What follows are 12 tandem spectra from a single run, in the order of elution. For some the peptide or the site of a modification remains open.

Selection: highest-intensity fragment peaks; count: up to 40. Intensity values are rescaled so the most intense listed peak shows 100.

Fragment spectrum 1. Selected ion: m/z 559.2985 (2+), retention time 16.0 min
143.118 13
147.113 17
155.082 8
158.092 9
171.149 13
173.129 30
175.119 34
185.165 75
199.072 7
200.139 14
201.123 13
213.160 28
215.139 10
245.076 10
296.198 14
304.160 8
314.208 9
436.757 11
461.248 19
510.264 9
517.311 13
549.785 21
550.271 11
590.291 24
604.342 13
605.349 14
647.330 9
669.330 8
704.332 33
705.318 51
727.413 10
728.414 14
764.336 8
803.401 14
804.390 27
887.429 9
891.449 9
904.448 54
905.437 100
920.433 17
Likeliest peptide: VITVN(deam)EAQSR
Certainty: 98%
Lower-ranked matches: none
PTMs: deamidation on N5
Monoisotopic mass: 1116.5775 Da
Mass error: +4.4 ppm
Share of listed intensity explained: 57%
Bond coverage: 6 of 9
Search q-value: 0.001
Explained peaks:
y8 905.437
a2 185.165
y6 705.318
y1 175.119
int TV-CO 173.129
b2 213.160
y7 804.390
y5 590.291
y4 461.248
b3-H2O 296.198
int TV 201.123
int N(deam)E 245.076
int IT 215.139
y8-H2O 887.429
y1-NH3 158.092
b3 314.208

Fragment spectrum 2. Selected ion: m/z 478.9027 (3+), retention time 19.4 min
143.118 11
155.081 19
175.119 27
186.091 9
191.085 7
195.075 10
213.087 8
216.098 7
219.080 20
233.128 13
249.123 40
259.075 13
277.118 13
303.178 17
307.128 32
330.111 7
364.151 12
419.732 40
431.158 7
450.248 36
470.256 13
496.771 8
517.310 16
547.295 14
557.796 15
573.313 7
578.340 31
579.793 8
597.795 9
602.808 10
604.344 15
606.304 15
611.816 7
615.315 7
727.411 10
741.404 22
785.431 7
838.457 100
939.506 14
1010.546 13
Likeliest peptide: FEM(ox)ATPYKFQR picked at isotope +1
Certainty: 99%
Lower-ranked matches: none
PTMs: oxidation on M3
Monoisotopic mass: 1432.6809 Da
Share of listed intensity explained: 58%
Bond coverage: 9 of 10
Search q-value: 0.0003
Explained peaks:
y6 838.457
a2 249.123
y6^2+ 419.732
y3 450.248
y4 578.340
y1 175.119
y5 741.404
int M(ox)A 219.080
y2 303.178
y7 939.506
y7^2+ 470.256
b2 277.118
y8 1010.546
y8-H2O^2+ 496.771
int M(ox)A-CO 191.085

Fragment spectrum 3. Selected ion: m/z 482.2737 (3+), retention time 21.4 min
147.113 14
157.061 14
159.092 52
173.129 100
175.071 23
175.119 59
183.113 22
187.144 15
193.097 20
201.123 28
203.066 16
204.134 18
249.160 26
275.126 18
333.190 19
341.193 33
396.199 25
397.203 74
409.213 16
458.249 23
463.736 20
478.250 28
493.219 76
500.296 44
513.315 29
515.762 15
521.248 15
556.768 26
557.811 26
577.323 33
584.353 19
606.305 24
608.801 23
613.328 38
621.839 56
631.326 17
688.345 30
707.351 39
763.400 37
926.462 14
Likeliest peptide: no reliable match

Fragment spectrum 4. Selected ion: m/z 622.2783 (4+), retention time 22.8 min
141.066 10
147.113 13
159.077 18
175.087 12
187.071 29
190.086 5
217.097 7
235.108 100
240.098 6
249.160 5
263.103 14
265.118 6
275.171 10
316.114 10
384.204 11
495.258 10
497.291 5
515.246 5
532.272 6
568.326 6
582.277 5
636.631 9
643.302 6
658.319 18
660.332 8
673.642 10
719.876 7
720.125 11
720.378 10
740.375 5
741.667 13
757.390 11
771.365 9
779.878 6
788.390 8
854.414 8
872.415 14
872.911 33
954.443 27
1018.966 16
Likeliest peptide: DFGEEYGEERGSEKDVYGYGAK picked at isotope +1
Certainty: 99%
Lower-ranked matches: none
PTMs: none
Monoisotopic mass: 2484.0717 Da
Share of listed intensity explained: 70%
Bond coverage: 11 of 21
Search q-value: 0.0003
Explained peaks:
a2 235.108
y16^2+ 872.911
int GE 187.071
y17^2+ 954.443
int GE-CO 159.077
y6 658.319
y18^2+ 1018.966
y8 872.415
b2 263.103
y20^3+ 741.667
y1 147.113
y7 757.390
int GEE 316.114
y3 275.171
y5 495.258
y17^3+ 636.631
y14-NH3^2+ 771.365
y14^2+ 779.878
y16^3+ 582.277

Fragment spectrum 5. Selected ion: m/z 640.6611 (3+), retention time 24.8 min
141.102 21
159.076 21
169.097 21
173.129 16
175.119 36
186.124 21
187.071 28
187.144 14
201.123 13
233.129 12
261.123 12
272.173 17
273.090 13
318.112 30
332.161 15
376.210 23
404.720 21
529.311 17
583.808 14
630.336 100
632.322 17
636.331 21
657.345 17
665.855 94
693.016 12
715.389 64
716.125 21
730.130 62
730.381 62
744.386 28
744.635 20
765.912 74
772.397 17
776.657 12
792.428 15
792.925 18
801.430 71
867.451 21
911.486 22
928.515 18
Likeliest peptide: DAMATVAPYAPVTYHRR picked at isotope +1
Certainty: 99%
Lower-ranked matches: none
PTMs: none
Monoisotopic mass: 1917.9520 Da
Share of listed intensity explained: 62%
Bond coverage: 8 of 16
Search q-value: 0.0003
Explained peaks:
y10^2+ 630.336
y11^2+ 665.855
y13^2+ 765.912
y14^2+ 801.430
y12^2+ 715.389
y1 175.119
b3 318.112
b2 187.071
y7-NH3 911.486
a2 159.076
int AP-CO 141.102
int AP 169.097
y7 928.515
y14-NH3^2+ 792.925
y11-NH3^2+ 657.345
int TV-CO 173.129
int APY 332.161
y14-H2O^2+ 792.428
int TV 201.123
int PY-CO 233.129
int PY 261.123

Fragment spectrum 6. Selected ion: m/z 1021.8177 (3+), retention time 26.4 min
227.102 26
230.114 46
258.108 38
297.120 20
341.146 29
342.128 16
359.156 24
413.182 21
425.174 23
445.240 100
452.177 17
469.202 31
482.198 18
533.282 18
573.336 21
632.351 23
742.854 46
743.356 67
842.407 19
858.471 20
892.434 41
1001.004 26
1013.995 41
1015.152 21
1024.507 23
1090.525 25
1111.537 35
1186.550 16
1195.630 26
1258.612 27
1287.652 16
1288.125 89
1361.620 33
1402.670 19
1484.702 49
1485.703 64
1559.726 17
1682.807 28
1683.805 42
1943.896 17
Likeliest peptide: QETQPGIQ(deam)HVMEPTPEFSSSNYKPSNK picked at isotope +2
Certainty: 90%
Lower-ranked matches: none
PTMs: deamidation on Q8
Monoisotopic mass: 3060.4135 Da
Share of listed intensity explained: 62%
Bond coverage: 9 of 26
Explained peaks:
y4 445.240
y13^2+ 13C 743.356
y13 13C 1485.703
y13 1484.702
y13^2+ 742.854
a2 230.114
y15 13C 1683.805
b2 258.108
y10 1111.537
b12-H2O 1361.620
b4-H2O 469.202
b3-H2O 341.146
y15 1682.807
y11 1258.612
int EP 227.102
b3 359.156
y9 1024.507
y5 573.336
y25^2+ 1402.670
int SSNY 452.177
b14-H2O 1559.726
b3-NH3 342.128

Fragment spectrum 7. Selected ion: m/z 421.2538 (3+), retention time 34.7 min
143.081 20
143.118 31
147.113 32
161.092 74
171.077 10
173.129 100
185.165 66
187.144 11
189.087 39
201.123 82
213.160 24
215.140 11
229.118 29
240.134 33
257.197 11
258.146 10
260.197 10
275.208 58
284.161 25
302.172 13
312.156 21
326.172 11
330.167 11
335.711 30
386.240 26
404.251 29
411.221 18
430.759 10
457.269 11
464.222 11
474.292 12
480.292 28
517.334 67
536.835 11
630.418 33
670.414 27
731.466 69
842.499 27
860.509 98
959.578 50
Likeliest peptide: TSLVETLLEKK picked at isotope +1
Certainty: 99%
Lower-ranked matches: none
PTMs: none
Monoisotopic mass: 1259.7337 Da
Share of listed intensity explained: 87%
Bond coverage: 9 of 10
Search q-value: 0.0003
Explained peaks:
int SL-CO 173.129
y7 860.509
int SL 201.123
a2 161.092
y6 731.466
y4 517.334
int LV-CO 185.165
y2 275.208
y8 959.578
b2 189.087
y5 630.418
int EK-H2O 240.134
y1 147.113
y3 404.251
int VE 229.118
y8^2+ 480.292
y7-H2O 842.499
y3-H2O 386.240
b3-H2O 284.161
int LV 213.160
int VET-H2O 312.156
b3 302.172
int VET 330.167
int ETLL 457.269
int TL-CO 187.144
y9^2+ 536.835
int TL 215.140
y2-H2O 257.197
int EK 258.146
b2-H2O 171.077
y7^2+ 430.759

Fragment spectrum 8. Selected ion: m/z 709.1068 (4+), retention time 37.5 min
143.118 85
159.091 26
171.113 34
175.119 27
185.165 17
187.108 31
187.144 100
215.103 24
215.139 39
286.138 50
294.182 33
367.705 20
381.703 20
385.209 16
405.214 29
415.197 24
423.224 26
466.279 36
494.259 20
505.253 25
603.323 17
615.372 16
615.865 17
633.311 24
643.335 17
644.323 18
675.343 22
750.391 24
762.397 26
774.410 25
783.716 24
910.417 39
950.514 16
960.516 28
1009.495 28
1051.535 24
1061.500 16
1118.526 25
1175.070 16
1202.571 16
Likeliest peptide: GIDVVLNDESNRETPAIVC(cam)FGDKQR picked at isotope +1
Certainty: 90%
Lower-ranked matches: none
PTMs: carbamidomethylation on C19
Monoisotopic mass: 2831.3872 Da
Share of listed intensity explained: 38%
Bond coverage: 11 of 24
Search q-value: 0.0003
Explained peaks:
a2 143.118
b3 286.138
y7 910.417
b2 171.113
y8 1009.495
y1 175.119
y8^2+ 505.253
y19^2+ 1118.526
y6 750.391
y20^3+ 783.716
y5 603.323
y20^2+ 1175.070
y18^2+ 1061.500
b4 385.209

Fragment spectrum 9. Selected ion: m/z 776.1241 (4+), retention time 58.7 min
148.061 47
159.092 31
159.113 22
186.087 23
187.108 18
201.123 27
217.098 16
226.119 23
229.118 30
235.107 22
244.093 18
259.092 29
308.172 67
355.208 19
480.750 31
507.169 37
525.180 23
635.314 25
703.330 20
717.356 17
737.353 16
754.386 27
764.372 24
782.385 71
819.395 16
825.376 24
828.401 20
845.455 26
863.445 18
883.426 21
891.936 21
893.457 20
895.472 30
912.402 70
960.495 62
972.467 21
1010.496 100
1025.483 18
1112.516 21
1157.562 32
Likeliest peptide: VAHPETFLDFC(cam)VEVSKEIDEHLLNEE picked at isotope +2
Certainty: 85%
Lower-ranked matches: none
PTMs: carbamidomethylation on C11
Monoisotopic mass: 3098.4543 Da
Share of listed intensity explained: 55%
Bond coverage: 11 of 25
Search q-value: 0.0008
Explained peaks:
b9 1010.496
b7 782.385
b3 308.172
y1 148.061
b10 1157.562
b8 895.472
int LD 229.118
y2-H2O 259.092
int LD-CO 201.123
y6 754.386
b6 635.314
b7-H2O 764.372
int VS-CO 159.113
y15^2+ 891.936
y7 883.426
int PETFLD 703.330
b21^3+ 828.401
int VS 187.108
int NE 244.093
y6-NH3 737.353

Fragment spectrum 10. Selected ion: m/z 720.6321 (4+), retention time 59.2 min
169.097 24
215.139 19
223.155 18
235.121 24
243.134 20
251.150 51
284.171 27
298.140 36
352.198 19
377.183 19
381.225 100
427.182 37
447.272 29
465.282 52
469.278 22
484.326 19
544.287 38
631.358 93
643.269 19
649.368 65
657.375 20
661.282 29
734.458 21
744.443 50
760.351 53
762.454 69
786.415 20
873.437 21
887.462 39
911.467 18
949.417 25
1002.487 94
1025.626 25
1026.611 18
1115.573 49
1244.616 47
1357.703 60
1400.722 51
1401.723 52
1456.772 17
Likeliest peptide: HLTLPSLPAEESFVLEIDTEIYPHK picked at isotope +1
Certainty: 99%
Lower-ranked matches: none
PTMs: none
Monoisotopic mass: 2877.4800 Da
Share of listed intensity explained: 78%
Bond coverage: 17 of 24
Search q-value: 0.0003
Explained peaks:
y3 381.225
y8 1002.487
b6-H2O 631.358
b7 762.454
b6 649.368
y11 1357.703
b4 465.282
b2 251.150
b7-H2O 744.443
y9 1115.573
y10 1244.616
y7 887.462
y4 544.287
int PAEE 427.182
int PAE 298.140
int PAEESF 661.282
b4-H2O 447.272
y2 284.171
int PA 169.097
int PH 235.121
a7 734.458
y5 657.375
int LE 243.134
y6 786.415
b3 352.198
int LT 215.139
b24^3+ 911.467
a2 223.155
y12 1456.772

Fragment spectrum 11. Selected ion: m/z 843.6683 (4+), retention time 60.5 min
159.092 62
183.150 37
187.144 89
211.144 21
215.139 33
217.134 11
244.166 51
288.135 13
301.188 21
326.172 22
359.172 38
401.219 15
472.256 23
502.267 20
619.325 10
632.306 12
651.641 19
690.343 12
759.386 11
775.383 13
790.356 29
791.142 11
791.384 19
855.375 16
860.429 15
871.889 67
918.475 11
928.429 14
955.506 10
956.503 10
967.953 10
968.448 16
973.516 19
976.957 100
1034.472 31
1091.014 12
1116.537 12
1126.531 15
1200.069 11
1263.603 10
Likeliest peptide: TLWTPFNLFAIDPIYSNDFGHFH(cam)EAHPK
Certainty: 30%
Lower-ranked matches: TLWTPFNLFAIDPIYSNDFGHFHEAH(cam)PK (confidence 30%); TLWTPFNLFAIDPIYSNDFGHFHE(cam)AHPK (confidence 5%)
The fragments leave the site open.
Explained peaks for the first candidate:
y16^2+ 976.957
a2 187.144
y14^2+ 871.889
Imm-W 159.092
y2 244.166
int PFN 359.172
int PI-CO 183.150
b2 215.139
y17^2+ 1034.472
y13^2+ 790.356
int PFNL 472.256
int IDP 326.172
int PI 211.144
b4 502.267
b8 973.516
y16^3+ 651.641
y16-NH3^2+ 968.448
b7 860.429
b3 401.219
y19^2+ 1126.531
y15^2+ 928.429
int WT 288.135
y6 775.383
y10^2+ 632.306
y9 1116.537
y18^2+ 1091.014
y20^2+ 1200.069
int PFNLF 619.325
b8-H2O 13C 956.503
y10 1263.603
b8-H2O 955.506
y16-H2O^2+ 967.953

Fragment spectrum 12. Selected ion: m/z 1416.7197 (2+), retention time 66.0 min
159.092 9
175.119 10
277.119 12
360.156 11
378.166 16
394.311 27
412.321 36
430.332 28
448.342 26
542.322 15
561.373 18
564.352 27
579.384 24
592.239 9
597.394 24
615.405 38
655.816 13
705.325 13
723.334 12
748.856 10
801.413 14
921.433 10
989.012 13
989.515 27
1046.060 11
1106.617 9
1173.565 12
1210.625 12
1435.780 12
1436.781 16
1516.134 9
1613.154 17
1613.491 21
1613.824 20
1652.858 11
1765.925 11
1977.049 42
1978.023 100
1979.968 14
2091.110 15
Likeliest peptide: FETLSYLPDLTDSELAKEVDYLIR picked at isotope +2
Certainty: 90%
Lower-ranked matches: none
PTMs: none
Monoisotopic mass: 2829.4324 Da
Share of listed intensity explained: 21%
Bond coverage: 7 of 23
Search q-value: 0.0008
Explained peaks:
y4 564.352
y17^2+ 13C 989.515
b3 378.166
y12 13C 1436.781
y17^2+ 989.012
y12 1435.780
b6-H2O 723.334
b2 277.119
b3-H2O 360.156
y1 175.119
y9 1106.617

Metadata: The sample analysed here came from Arabidopsis thaliana. The study follows total protein levels in Arabidopsis seeds at five physiological stages of germination: dry seed and 6, 26, 48 and 72 hours after imbibition, each in three biological replicates. The proteome was compared with total and polysome-associated mRNA from the same extracts to test whether changes in polysome association precede changes in protein abundance. Freeze-dried seeds extracted in Tris/sucrose/KCl/MgCl2 buffer with cycloheximide and chloramphenicol; chloroform/methanol precipitation; tryptic digest; Oasis HLB SPE cleanup; nanoAcquity 2-D UPLC coupled to Q Exactive HF. Conditions of this sample: strain: Columbia-0; material: germinating seeds; genotype: wild type; extract: total protein, chloroform/methanol precipitation, tryptic digest. Proteins were subjected to digestion with trypsin. The fragmentation method was HCD, and the measurements were made on Q Exactive HF.